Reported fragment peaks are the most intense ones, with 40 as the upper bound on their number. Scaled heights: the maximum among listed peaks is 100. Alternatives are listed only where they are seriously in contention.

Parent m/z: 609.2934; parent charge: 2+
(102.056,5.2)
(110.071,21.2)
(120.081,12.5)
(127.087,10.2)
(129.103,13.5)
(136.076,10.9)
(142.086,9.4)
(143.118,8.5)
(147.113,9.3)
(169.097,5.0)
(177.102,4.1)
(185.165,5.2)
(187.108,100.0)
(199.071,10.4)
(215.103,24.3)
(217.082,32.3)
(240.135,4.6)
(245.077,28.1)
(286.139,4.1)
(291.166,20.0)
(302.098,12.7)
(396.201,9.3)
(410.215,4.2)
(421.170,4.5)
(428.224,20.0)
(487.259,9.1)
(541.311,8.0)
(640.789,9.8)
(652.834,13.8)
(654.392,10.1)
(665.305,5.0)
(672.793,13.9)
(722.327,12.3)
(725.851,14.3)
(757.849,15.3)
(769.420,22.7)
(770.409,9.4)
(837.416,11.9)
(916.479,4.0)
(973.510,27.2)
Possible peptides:
* N[Deamidated]EGFDLLHSGK - 99%
Modified residues: deamidation on N1
Matched intensity: 62%
Bond coverage: 8 of 10
Order taken from the database: N1-E2, S9-G10
Matched peaks: 147.113 [y1 +K] | 291.166 [y3 +SG] | 428.224 [y4 +H] | 541.311 [y5 +L] | 654.392 [y6 +L] | 769.420 [y7 +D] | 916.479 [y8 +F] | 973.510 [y9 +G] | 487.259 [y9++] | 245.077 [b2 +N[Deamidated]E] | 302.098 [b3 +G] | 129.103 [y1-H2O] | 187.108 [y2-NH3] | 410.215 [y4-H2O] | 217.082 [a2] | 102.056 [Imm-E] | 110.071 [Imm-H] | 120.081 [Imm-F]

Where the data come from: The specimen is from Homo sapiens. Fragmentation mode: HCD.